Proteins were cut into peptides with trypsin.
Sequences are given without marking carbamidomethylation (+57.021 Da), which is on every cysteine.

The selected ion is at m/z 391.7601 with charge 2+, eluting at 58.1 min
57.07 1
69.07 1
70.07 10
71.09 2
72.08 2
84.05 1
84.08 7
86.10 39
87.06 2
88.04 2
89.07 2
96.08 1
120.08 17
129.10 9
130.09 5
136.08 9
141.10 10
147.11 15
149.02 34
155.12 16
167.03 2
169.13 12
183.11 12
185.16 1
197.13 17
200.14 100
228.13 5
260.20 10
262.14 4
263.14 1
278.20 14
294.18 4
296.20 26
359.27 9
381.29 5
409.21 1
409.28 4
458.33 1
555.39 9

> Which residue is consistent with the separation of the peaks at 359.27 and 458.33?
The match is valine (V): gap 99.06, residue mass 99.07.

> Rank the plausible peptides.
- NIPVVIK (very strong)

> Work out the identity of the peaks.
70.07: Imm-P, 72.08: Imm-V, 84.08: Imm-K-17, 86.10: Imm-L/I, 87.06: a1, 129.10: y1-18, 130.09: y1-17, 147.11: y1, 169.13: PV-28 internal, 197.13: PV internal, 200.14: a2, 228.13: b2, 260.20: y2, 278.20: y5^2, 296.20: PVV internal, 359.27: y3, 409.28: IPVV internal, 458.33: y4, 555.39: y5

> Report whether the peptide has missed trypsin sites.
There are none.

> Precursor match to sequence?
The error is -0.7 ppm, given a calculated m/z of 391.7604.

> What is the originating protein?
Translation initiation factor IF-2 (infB, P55972, Helicobacter pylori), residues 742 to 748.